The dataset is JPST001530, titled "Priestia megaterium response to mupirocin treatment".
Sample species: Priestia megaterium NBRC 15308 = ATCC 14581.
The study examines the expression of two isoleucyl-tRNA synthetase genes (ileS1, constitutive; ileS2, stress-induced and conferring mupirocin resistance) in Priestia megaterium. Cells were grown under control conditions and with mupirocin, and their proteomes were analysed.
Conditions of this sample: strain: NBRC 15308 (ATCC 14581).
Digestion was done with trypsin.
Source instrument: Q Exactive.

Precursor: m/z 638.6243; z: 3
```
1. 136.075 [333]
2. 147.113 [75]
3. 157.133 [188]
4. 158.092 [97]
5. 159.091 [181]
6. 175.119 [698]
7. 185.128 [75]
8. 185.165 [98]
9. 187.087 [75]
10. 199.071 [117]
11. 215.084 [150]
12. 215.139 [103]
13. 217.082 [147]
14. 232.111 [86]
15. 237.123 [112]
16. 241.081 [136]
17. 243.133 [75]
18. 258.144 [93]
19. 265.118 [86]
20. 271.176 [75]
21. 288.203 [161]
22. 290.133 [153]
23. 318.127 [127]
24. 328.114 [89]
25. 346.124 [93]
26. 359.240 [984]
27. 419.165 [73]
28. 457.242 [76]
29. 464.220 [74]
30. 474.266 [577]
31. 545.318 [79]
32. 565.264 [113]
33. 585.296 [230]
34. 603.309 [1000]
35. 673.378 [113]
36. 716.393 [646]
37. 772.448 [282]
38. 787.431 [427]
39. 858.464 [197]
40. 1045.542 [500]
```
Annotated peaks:
y1 +R: 175.119
y2 +L: 288.203
y3 +A: 359.240
y4 +D: 474.266
y5 +E: 603.309
y6 +I: 716.393
y7 +A: 787.431
y8 +A: 858.464
b2 +MW: 318.127
y1-NH3: 158.092
y2-NH3: 271.176
y4-NH3: 457.242
y5-H2O: 585.296
a2: 290.133
internal-AI-CO: 157.133
internal-AI: 185.128
internal-ES-H2O: 199.071
internal-IE-CO: 215.139
internal-ES: 217.082
internal-TY-CO: 237.123
internal-IE: 243.133
internal-TY: 265.118
internal-ESE-H2O: 328.114
internal-ESE: 346.124
immonium Y: 136.075
immonium W: 159.091
ID: MWTYESEEAAIEDALR
Confidence: 99%
Not ruled out: nothing close
Mods: none
Intensity explained: 78%
Backbone bonds with an ion: 9 of 15
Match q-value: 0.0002
From protein: Leucine dehydrogenase (ldh, A0A0B6AUL4)
Residues: 45-60
Organism: Priestia megaterium
Precursor neutral mass: 1912.851 Da